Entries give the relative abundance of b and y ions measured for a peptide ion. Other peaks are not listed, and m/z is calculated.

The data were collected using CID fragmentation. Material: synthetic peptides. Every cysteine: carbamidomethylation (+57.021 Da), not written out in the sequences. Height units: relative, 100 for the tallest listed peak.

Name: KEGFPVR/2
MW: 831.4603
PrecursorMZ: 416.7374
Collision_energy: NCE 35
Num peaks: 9
175.119 7 y1
258.145 5 b2
315.166 2 b3
371.240 18 y3
462.235 4 b4
518.309 4 y4
575.330 64 y5
658.356 7 b6
704.373 100 y6

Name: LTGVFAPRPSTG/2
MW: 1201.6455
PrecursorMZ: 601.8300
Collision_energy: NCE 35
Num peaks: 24
215.139 5 b2
264.119 1 y3
272.160 9 b3
361.172 4 y4
371.229 21 b4
416.719 4 y8++
421.748 2 b8++
466.253 3 y9++
470.274 5 b9++
494.764 6 y10++
513.790 4 b10++
517.273 5 y5
518.297 26 b5
545.288 14 y11++
564.314 8 b11++
589.334 43 b6
614.326 81 y6
685.363 49 y7
686.387 22 b7
832.431 100 y8
842.488 8 b8
931.500 4 y9
988.521 19 y10
1026.573 1 b10

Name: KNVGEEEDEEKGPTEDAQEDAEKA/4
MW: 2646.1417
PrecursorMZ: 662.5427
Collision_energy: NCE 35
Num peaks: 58
218.150 11 y2
329.164 5 b6++
331.653 4 y6++
342.214 2 b3
347.193 5 y3
393.685 2 b7++
395.682 11 y7++
399.235 4 b4
418.230 16 y4
431.201 5 y8++
451.199 4 b8++
488.715 2 y9++
496.899 2 y14+++
514.902 4 b14+++
515.720 14 b9++
528.278 5 b5
533.257 32 y5
539.913 2 y15+++
553.236 2 y10++
557.916 5 b15+++
580.241 10 b10++
596.259 43 b16+++
619.938 81 b17+++
644.289 93 b11++
672.799 5 b12++
680.797 5 y13++
705.638 46 b19+++
707.298 7 y19+++
721.326 4 b13++
743.980 19 b20+++
744.844 7 y14++
767.659 25 b21+++
769.319 4 y21+++
771.850 35 b14++
786.363 5 b7
790.358 31 y7
802.342 7 y22+++
809.366 4 y15++
810.674 81 b22+++
836.371 46 b15++
840.356 4 y23+++
853.372 100 b23+++
861.395 2 y8
873.887 4 y16++
893.884 90 b16++
901.390 4 b8
929.403 56 b17++
931.400 7 y17++
976.422 4 y9
993.432 21 b18++
995.922 1 y18++
1030.432 2 b9
1057.953 5 b19++
1115.467 6 b20++
1150.985 6 b21++
1159.475 4 b10
1206.512 1 y11
1215.507 26 b22++

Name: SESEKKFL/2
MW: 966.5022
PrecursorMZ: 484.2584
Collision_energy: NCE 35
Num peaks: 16
217.082 38 b2
268.184 2 y4++
279.170 21 y2
304.114 6 b3
345.177 3 b6++
376.221 100 y6++
407.265 11 y3
418.711 53 b7++
433.157 8 b4
440.742 9 y7++
535.360 26 y4
561.251 4 b5
664.403 10 y5
689.346 26 b6
751.435 65 y6
836.415 8 b7

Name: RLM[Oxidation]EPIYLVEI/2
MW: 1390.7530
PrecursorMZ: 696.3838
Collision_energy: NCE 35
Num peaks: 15
261.145 8 y2
360.213 5 y3
460.239 2 b7++
473.297 3 y4
516.781 29 b8++
546.270 2 b4
566.315 74 b9++
630.836 100 b10++
636.360 6 y5
643.323 2 b5
756.407 10 b6
919.471 9 b7
1032.555 17 b8
1131.623 39 b9
1260.666 2 b10

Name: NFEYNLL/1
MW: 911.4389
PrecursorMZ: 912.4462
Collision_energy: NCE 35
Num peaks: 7
262.119 1 b2
391.161 8 b3
522.292 4 y4
554.225 7 b4
651.335 14 y5
668.267 9 b5
781.352 100 b6

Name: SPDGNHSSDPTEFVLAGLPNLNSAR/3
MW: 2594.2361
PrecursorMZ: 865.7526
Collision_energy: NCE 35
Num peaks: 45
333.188 1 y3
357.140 1 b4
386.209 2 y7++
442.751 2 y8++
447.231 2 y4
497.697 1 b10++
506.780 1 y10++
548.221 1 b11++
560.315 4 y5
563.322 1 y11++
612.857 2 y12++
674.358 3 y6
686.276 7 b13++
695.274 1 b7
735.810 11 b14++
750.912 5 y14++
771.411 100 y7
782.306 4 b8
792.352 18 b15++
801.436 21 y15++
827.871 62 b16++
849.962 3 y16++
856.382 39 b17++
884.495 13 y8
897.333 3 b9
907.476 2 y17++
912.924 93 b18++
941.516 46 y9
961.450 2 b19++
994.386 1 b10
1012.553 11 y10
1018.471 3 b20++
1063.037 1 y20++
1075.013 6 b21++
1095.434 2 b11
1120.059 3 y21++
1125.637 10 y11
1132.035 6 b22++
1148.569 2 y22++
1175.551 3 b23++
1211.069 3 b24++
1224.476 4 b12
1470.613 2 b14
1583.697 2 b15
1824.840 1 b18

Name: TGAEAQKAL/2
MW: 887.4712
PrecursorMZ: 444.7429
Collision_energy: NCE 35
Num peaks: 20
132.102 11 y1
159.076 23 b2
203.139 18 y2
230.114 24 b3
330.190 12 y6++
331.234 100 y3
343.677 21 b7++
359.156 38 b4
365.708 36 y7++
379.196 86 b8++
394.219 6 y8++
430.193 29 b5
459.293 24 y4
530.330 75 y5
558.252 20 b6
659.372 43 y6
686.347 32 b7
730.409 24 y7
757.384 83 b8
787.431 6 y8

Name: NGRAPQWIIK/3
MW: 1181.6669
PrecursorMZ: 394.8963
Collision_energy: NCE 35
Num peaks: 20
130.602 8 y2++
147.113 19 y1
187.144 6 y3++
248.635 4 b5++
260.197 25 y2
280.184 15 y4++
312.664 21 b6++
328.173 4 b3
373.281 48 y3
399.210 2 b4
405.704 8 b7++
428.258 4 y7++
462.246 13 b8++
496.263 6 b5
506.309 15 y8++
518.788 8 b9++
534.819 83 y9++
559.360 100 y4
624.321 4 b6
687.419 4 y5

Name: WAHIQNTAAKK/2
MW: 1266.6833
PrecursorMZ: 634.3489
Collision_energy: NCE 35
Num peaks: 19
258.124 1 b2
275.208 3 y2
346.245 2 y3
395.183 14 b3
417.282 2 y4
497.249 9 b9++
505.791 100 y9++
508.267 8 b4
518.330 2 y5
541.309 14 y10++
561.296 5 b10++
750.368 2 b6
760.431 22 y7
851.416 2 b7
873.515 21 y8
922.453 5 b8
993.490 15 b9
1010.574 6 y9
1121.585 7 b10

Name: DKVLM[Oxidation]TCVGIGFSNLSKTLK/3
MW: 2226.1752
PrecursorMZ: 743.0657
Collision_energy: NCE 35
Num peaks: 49
244.129 7 b2
245.173 2 y4++
260.197 3 y2
343.198 14 b3
345.231 2 y6++
361.245 8 y3
402.253 2 y7++
432.701 1 b7++
445.769 6 y8++
456.282 8 b4
482.236 2 b8++
489.340 5 y4
510.746 3 b9++
519.303 11 y9++
547.814 24 y10++
567.288 1 b10++
576.372 23 y5
595.799 5 b11++
603.317 6 b5
604.356 11 y11++
632.867 11 y12++
669.333 6 b12++
682.401 11 y13++
689.456 12 y6
712.849 7 b13++
762.416 6 y14++
769.871 2 b14++
803.499 21 y7
812.940 16 y15++
826.413 8 b15++
864.395 8 b7
869.929 4 b16++
886.458 37 y16++
890.531 34 y8
933.976 10 b17++
943.000 100 y17++
963.464 14 b8
984.500 14 b18++
992.534 97 y18++
1020.485 22 b9
1037.599 16 y9
1041.042 8 b19++
1056.581 3 y19++
1094.620 42 y10
1133.569 12 b10
1190.591 8 b11
1207.704 2 y11
1264.726 8 y12
1337.659 2 b12

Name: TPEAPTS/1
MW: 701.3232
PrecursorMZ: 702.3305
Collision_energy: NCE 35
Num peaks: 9
199.108 5 b2
304.150 48 y3
328.150 21 b3
375.187 17 y4
399.187 100 b4
496.240 6 b5
504.230 3 y5
597.288 32 b6
601.283 10 y6

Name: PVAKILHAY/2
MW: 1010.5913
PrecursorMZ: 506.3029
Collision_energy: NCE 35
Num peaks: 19
182.081 13 y1
197.128 23 b2
198.634 2 b4++
253.118 16 y2
268.166 10 b3
372.724 3 y6++
380.247 26 b7++
390.177 19 y3
396.261 8 b4
408.242 5 y7++
415.766 100 b8++
457.777 11 y8++
616.345 13 y5
622.429 15 b6
744.440 11 y6
759.488 31 b7
815.477 64 y7
830.525 4 b8
914.546 6 y8